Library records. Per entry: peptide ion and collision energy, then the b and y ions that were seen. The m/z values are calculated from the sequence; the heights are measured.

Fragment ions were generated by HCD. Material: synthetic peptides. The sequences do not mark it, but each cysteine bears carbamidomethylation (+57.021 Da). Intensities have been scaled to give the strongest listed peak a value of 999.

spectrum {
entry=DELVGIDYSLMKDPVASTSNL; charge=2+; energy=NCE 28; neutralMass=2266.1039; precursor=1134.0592
245.077(519) = b_2
246.145(240) = y_2
333.177(200) = y_3
358.161(999) = b_3
434.225(130) = y_4
457.229(320) = b_4
514.251(360) = b_5
521.257(210) = y_5
592.294(210) = y_6
627.335(260) = b_6
691.362(10) = y_7
740.355(20) = b_13++
742.362(80) = b_7
788.415(280) = y_8
788.882(60) = b_14++
838.416(40) = b_15++
873.935(50) = b_16++
877.438(20) = y_16++
903.442(80) = y_9
905.425(90) = b_8
905.948(10) = y_17++
917.451(40) = b_17++
955.482(20) = y_18++
992.457(80) = b_9
1012.024(20) = y_19++
1031.537(210) = y_10
1105.541(80) = b_10
1162.577(190) = y_11
1236.582(60) = b_11
1275.661(70) = y_12
1362.693(80) = y_13
1479.704(70) = b_13
1525.757(10) = y_14
}

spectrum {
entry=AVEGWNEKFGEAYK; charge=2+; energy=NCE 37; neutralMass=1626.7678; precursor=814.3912
147.113(719) = y_1
171.113(999) = b_2
300.155(110) = b_3
310.176(709) = y_2
357.177(130) = b_4
381.213(420) = y_3
486.245(30) = y_8++
510.256(110) = y_4
543.256(170) = b_5
567.277(609) = y_5
636.306(50) = y_10++
657.299(40) = b_6
664.817(150) = y_11++
714.346(839) = y_6
729.338(140) = y_12++
778.873(10) = y_13++
786.342(60) = b_7
842.441(440) = y_7
914.437(10) = b_8
971.483(250) = y_8
1061.505(30) = b_9
1085.526(390) = y_9
1118.526(10) = b_10
1247.569(30) = b_11
1271.605(80) = y_10
1318.606(10) = b_12
1328.627(170) = y_11
1457.670(100) = y_12
}

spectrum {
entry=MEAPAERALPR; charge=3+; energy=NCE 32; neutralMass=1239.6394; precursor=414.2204
175.119(60) = y_1
261.090(140) = b_2
272.172(50) = y_2
306.701(80) = y_5++
332.127(20) = b_3
371.222(10) = y_6++
385.256(10) = y_3
406.741(40) = y_7++
455.267(460) = y_8++
490.785(999) = y_9++
555.307(759) = y_10++
}

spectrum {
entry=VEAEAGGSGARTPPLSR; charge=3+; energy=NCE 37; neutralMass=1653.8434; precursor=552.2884
175.119(140) = y_1
229.118(400) = b_2
262.151(20) = y_2
300.155(70) = b_3
472.288(30) = y_4
477.778(20) = y_9++
521.294(20) = y_10++
549.804(60) = y_11++
569.341(170) = y_5
578.315(330) = y_12++
613.834(599) = y_13++
670.388(70) = y_6
678.355(290) = y_14++
713.873(999) = y_15++
778.395(250) = y_16++
}

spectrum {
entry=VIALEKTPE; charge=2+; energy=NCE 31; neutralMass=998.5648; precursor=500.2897
148.060(60) = y_1
213.160(999) = b_2
245.113(519) = y_2
284.197(380) = b_3
346.161(190) = y_3
358.695(50) = y_6++
394.213(20) = y_7++
397.281(20) = b_4
450.755(40) = y_8++
474.256(180) = y_4
526.324(40) = b_5
603.298(280) = y_5
716.383(220) = y_6
755.466(100) = b_7
787.420(819) = y_7
900.504(50) = y_8
}

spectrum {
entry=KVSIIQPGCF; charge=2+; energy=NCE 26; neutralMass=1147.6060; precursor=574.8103
166.086(160) = y_1
228.171(20) = b_2
315.203(20) = b_3
326.117(150) = y_2
335.218(10) = b_6++
383.138(30) = y_3
412.255(20) = b_8++
428.287(70) = b_4
480.191(999) = y_4
492.271(40) = b_9++
541.371(230) = b_5
608.250(170) = y_5
669.429(569) = b_6
721.334(20) = y_6
766.482(10) = b_7
823.504(100) = b_8
983.534(100) = b_9
}

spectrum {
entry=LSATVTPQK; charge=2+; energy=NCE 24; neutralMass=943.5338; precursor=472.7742
147.113(50) = y_1
201.123(519) = b_2
272.160(40) = b_3
337.198(30) = y_6++
372.224(210) = y_3
372.716(80) = y_7++
373.208(120) = b_4
416.232(30) = y_8++
472.277(919) = b_5
473.272(719) = y_4
572.340(280) = y_5
673.388(470) = y_6
744.425(999) = y_7
798.436(20) = b_8
831.457(669) = y_8
}

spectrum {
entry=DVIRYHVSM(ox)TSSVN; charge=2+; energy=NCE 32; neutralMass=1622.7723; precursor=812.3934
133.061(270) = y_1
215.103(150) = b_2
232.129(190) = y_2
442.243(190) = b_7++
484.288(260) = b_4
485.759(330) = b_8++
507.241(50) = y_5
559.277(410) = b_9++
609.800(400) = b_10++
653.316(220) = b_11++
696.832(130) = b_12++
705.346(70) = y_12++
784.410(769) = b_6
883.478(999) = b_7
970.510(180) = b_8
1117.546(100) = b_9
}

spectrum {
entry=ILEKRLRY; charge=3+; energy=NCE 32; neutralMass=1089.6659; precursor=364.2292
182.081(10) = y_1
227.175(10) = b_2
304.187(20) = y_4++
338.182(20) = y_2
368.235(410) = y_5++
432.756(280) = y_6++
451.266(60) = y_3
489.298(999) = y_7++
640.414(10) = b_5
}

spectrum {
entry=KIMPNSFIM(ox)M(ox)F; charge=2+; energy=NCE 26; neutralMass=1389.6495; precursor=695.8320
166.086(180) = y_1
242.186(130) = b_2
313.122(799) = y_2
373.227(999) = b_3
460.157(739) = y_3
466.257(60) = b_8++
539.775(430) = b_9++
573.241(240) = y_4
584.323(130) = b_5
613.293(410) = b_10++
671.354(140) = b_6
720.310(90) = y_5
807.342(80) = y_6
818.423(270) = b_7
921.384(30) = y_7
931.507(599) = b_8
1018.437(929) = y_8
1078.542(549) = b_9
1149.478(110) = y_9
1225.578(40) = b_10
}